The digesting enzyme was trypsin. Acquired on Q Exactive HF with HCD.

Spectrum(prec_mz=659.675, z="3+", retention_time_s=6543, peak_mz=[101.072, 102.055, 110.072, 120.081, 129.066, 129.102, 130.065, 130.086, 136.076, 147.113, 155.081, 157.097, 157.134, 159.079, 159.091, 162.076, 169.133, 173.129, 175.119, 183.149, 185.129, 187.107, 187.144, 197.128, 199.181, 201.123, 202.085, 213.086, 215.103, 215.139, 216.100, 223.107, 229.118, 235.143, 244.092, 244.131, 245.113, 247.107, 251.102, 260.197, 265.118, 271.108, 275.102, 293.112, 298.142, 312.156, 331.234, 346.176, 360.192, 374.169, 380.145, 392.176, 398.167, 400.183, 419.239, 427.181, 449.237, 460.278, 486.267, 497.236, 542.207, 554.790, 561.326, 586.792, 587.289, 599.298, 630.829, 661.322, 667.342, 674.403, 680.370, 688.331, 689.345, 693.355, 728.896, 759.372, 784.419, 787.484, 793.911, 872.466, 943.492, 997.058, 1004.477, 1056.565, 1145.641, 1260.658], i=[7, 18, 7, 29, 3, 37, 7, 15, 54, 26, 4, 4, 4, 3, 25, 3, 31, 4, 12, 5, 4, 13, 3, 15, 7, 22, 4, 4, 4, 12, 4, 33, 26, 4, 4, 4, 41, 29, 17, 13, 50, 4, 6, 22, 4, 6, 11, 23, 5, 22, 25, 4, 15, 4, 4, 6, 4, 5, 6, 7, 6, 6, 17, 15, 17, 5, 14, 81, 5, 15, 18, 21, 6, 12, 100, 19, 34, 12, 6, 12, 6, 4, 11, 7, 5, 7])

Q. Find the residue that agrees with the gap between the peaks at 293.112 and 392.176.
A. With a residue mass of 99.068, valine (V) matches the gap of 99.064.

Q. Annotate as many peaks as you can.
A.
- 147.11: y1 +K
- 260.20: y2 +I
- 331.23: y3 +A
- 460.28: y4 +E
- 561.33: y5 +T
- 674.40: y6 +L
- 787.48: y7 +L
- 1145.64: y10 +DDK
- 1260.66: y11 +D
- 630.83: y11^2
- 680.37: y12^2 +V
- 728.90: y13^2 +P
- 293.11: b2 +EY
- 392.18: b3 +V
- 759.37: b13^2
- 129.10: y1-18
- 130.09: y1-17
- 784.42: y14-18^2
- 275.10: b2-18
- 374.17: b3-18
- 102.06: a1
- 265.12: a2
- 312.16: int. PVD
- 427.18: int. PVDD
- 542.21: int. PVDDD
- 136.08: Imm-Y

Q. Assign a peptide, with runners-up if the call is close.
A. EYVEPVDDDKLLTEAIK, very high, 99%

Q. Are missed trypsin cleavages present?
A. 1 altogether: after K10.

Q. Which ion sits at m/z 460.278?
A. It is y4 at m/z 460.278: the last 4 residues (EAIK), charge 1+.